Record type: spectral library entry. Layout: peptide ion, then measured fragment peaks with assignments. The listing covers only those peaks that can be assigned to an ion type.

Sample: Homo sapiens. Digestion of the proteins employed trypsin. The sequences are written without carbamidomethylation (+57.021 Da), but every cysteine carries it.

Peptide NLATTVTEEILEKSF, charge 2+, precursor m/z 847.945
(120.08,25) = imm(F)
(200.14,100) = a2
(211.11,8) = b2-NH3
(228.13,79) = b2
(235.11,16) = y2-H2O
(240.13,29) = EK-H2O internal
(243.13,9) = EI internal
(253.12,7) = y2
(258.14,8) = EK internal
(282.15,10) = b3-NH3
(299.17,44) = b3
(360.14,10) = TEE internal
(381.21,25) = y3
(483.25,6) = b5-H2O
(510.25,12) = y4
(582.32,7) = b6-H2O
(623.34,13) = y5
(1095.56,18) = y9
(1194.63,8) = y10
(1379.71,8) = y12-NH3
(1467.74,10) = y13
Conf.: 0.99